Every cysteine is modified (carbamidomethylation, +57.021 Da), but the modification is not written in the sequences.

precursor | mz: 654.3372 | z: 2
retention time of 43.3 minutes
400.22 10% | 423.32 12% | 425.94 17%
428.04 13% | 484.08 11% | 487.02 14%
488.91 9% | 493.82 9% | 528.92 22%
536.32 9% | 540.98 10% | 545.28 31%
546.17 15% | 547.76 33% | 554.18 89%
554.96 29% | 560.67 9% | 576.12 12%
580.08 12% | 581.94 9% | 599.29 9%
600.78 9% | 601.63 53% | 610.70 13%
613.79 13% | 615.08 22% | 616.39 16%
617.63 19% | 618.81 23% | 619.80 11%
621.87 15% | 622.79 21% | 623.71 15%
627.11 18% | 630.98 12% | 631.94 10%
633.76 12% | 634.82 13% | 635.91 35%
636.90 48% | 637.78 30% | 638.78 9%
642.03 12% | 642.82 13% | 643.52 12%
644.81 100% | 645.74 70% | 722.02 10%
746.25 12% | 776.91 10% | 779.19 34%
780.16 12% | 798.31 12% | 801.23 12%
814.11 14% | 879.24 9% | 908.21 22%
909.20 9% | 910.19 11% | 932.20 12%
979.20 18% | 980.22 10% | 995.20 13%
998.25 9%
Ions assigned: 779.19 is y(7); 908.21 is y(8); 979.20 is y(9); 554.18 is y(10)²⁺; 814.11 is b(8); 998.25 is b(10); 780.16 is y(7) M+1; 909.20 is y(8) M+1
Assignment: TVQAEGPMALYK (prob. 99%)
Monoisotopic mass: 1306.6591 Da
Share of listed intensity explained: 17%
Bonds covered: 6 of 11
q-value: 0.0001

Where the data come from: The peptides come from proteins digested with trypsin. Fragmented using CID. Fragment tolerance: 0.5 m/z.